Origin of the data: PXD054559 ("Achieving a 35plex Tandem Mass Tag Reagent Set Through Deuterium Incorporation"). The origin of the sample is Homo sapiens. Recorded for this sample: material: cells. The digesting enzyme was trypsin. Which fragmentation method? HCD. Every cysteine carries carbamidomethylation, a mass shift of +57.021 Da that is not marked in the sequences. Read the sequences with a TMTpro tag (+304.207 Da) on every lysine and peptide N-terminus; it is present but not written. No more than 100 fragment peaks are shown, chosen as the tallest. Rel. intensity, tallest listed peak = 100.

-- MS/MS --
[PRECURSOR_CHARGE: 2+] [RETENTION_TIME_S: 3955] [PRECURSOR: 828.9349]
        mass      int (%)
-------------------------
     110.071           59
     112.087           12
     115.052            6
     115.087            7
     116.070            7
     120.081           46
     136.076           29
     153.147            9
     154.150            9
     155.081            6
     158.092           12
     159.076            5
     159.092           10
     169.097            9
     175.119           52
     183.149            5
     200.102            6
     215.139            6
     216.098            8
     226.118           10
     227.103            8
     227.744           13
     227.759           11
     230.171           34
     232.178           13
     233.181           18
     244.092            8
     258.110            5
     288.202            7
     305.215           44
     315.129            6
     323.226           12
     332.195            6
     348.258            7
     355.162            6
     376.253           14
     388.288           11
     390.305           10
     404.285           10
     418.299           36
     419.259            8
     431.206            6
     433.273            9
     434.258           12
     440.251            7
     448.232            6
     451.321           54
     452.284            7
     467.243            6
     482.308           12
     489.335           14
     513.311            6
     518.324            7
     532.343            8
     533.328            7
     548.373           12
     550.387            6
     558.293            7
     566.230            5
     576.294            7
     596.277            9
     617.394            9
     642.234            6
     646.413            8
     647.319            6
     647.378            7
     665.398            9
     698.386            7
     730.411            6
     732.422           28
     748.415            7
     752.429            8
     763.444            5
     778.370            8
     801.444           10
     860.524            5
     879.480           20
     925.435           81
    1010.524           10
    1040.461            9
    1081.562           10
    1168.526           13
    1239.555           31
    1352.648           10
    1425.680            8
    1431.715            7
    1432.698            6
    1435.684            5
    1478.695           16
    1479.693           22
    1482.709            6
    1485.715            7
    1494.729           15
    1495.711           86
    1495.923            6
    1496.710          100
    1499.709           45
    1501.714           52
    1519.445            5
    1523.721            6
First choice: LAQDFMAQCLR
How sure: 0.90
Modifications: only the fixed ones
Formula: C65[13C]7H118N18[15N]2O20S2
Share of listed intensity explained: 33%
Bonds covered: 10 of 10
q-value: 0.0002
Source protein: Centrosomal protein of 170 kDa protein B (CEP170B, Q9Y4F5)
Position in protein: 499-509
Species: Homo sapiens
Observed mass: 1655.855 Da
Stretches of unproven order: none
Ions assigned: 112.087 imm R-NH3, 120.081 imm F, 158.092 y1-NH3, 175.119 y1, 288.202 y2, 305.215 cleaved tag, 315.129 internal AQD, 390.305 a1, 418.299 b1, 431.206 y3-NH3, 448.232 y3, 489.335 b2, 576.294 y4, 617.394 b3, 647.319 y5, 732.422 b4, 778.370 y6, 879.480 b5, 925.435 y7, 1010.524 b6, 1040.461 y8, 1081.562 b7, 1168.526 y9, 1239.555 y10, 1352.648 b9-NH3